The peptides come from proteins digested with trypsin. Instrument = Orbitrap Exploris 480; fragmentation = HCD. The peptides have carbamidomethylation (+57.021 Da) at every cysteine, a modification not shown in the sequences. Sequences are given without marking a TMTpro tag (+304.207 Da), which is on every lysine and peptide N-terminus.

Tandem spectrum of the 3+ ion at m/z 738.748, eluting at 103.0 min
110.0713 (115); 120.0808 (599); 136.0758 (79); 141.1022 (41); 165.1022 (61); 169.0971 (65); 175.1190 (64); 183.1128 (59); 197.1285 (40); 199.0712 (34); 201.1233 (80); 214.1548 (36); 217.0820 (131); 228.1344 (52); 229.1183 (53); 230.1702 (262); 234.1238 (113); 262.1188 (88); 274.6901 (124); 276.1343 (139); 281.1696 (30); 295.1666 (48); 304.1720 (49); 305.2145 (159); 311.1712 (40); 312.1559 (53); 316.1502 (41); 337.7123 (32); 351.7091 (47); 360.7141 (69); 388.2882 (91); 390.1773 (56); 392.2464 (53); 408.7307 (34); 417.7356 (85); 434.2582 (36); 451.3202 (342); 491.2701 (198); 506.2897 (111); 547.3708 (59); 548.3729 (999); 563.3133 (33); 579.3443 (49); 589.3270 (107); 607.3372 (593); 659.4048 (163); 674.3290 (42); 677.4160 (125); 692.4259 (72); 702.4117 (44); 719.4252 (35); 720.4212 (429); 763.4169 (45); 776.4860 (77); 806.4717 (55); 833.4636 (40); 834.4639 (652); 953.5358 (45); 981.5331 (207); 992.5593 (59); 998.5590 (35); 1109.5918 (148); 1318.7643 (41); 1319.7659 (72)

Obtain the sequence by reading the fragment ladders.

The 3+ precursor ion, m/z 738.748, has neutral mass 2213.222 Da.

Reading the y ions from the C-terminus, with water plus a proton (19.018) as the start:
y1 451.3202: +432.3024 = K(+304.21)
y2 548.3729: +97.0527 = P
y3 677.4160: +129.0431 = E
y4 776.4860: +99.0700 = V
y6 992.5593: +216.0733 = possibly D + T, or E + S (order not shown)
Step from the final y ion to the whole peptide (MH+): 1221.67 = a gap (residues unknown)

From the N-terminus, the b series, with one proton (1.007) as its origin:
b1 392.2464: +391.2391 = S with the terminal +304.21
b2 506.2897: +114.0433 = N
b3 607.3372: +101.0475 = T
b4 720.4212: +113.0840 = L/I
b5 834.4639: +114.0427 = N
b6 981.5331: +147.0692 = F
b7 1109.5918: +128.0587 = Q

Given the precursor mass, the b ion at 1109.5918 and the y ion at 992.5593 break bonds that are 113.09 apart: L/I

Result: SNTLNFQL[216.0733]VEPK, incomplete where a mass is shown. Any L could be I.

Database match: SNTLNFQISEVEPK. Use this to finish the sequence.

SE weighs 216.075, for the gap of 216.0733.
The whole peptide comes to 2213.219 Da, against 2213.222 measured.

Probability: 99%
Ions assigned: 548.3729 is y2, 834.4639 is b5, 120.0808 is imm. F, 607.3372 is b3, 720.4212 is b4, 451.3202 is y1, 981.5331 is b6, 659.4048 is y3-H2O, 305.2145 is tag ion, 1109.5918 is b7, 276.1343 is int. FQ, 217.0820 is int. SE, 677.4160 is y3, 274.6901 is y2(2+), 234.1238 is int. NF-CO, 506.2897 is b2, 589.3270 is b3-H2O, 262.1188 is int. NF, 201.1233 is int. IS, 776.4860 is y4, 692.4259 is a4, 183.1128 is int. IS-H2O, 992.5593 is y6, 390.1773 is int. NFQ, 806.4717 is a5, 392.2464 is b1, 229.1183 is int. EV, 228.1344 is int. LN, 579.3443 is a3, 953.5358 is a6, 702.4117 is b4-H2O, 316.1502 is int. SEV, 199.0712 is int. SE-H2O